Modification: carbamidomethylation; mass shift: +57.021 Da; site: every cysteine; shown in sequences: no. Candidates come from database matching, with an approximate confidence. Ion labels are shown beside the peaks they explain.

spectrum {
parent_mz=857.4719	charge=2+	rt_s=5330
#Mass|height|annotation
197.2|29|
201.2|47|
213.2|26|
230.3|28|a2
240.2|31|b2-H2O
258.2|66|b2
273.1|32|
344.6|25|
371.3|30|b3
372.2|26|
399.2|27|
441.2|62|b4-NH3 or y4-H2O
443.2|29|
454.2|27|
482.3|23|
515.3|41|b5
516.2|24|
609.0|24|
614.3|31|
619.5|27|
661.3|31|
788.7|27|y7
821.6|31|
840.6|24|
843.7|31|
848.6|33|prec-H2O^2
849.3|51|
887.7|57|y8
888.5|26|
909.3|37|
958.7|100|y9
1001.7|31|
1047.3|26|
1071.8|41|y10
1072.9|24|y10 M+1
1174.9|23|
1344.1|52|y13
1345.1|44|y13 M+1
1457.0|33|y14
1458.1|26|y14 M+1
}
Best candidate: QEISGQLAVLDTALQK
How sure: 0.90
Not ruled out: -
Formula: C74H128N20O26; Cleavages seen: 7 of 15; From protein: Uncharacterized protein (DR_B0089, Q9RZN4); Protein positions: 57-72; Protein's organism: Deinococcus radiodurans; Order not shown by the fragments: Q1-E2, S4-G5, L10-K16

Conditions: The sample material stems from Deinococcus radiodurans R1 = ATCC 13939 = DSM 20539. Conditions of this sample: strain: R1 (ATCC 13939); material: whole-cell lysate; genotype: wild type; treatment: 8-oxoG-modified RNA bait; medium: TGY; time: harvested at OD600 0.8; extract: RNA affinity pull-down eluate. The protein sample was treated with trypsin for digestion. Precursors were fragmented using HCD. MS2 resolution: low (0.5 m/z tolerance).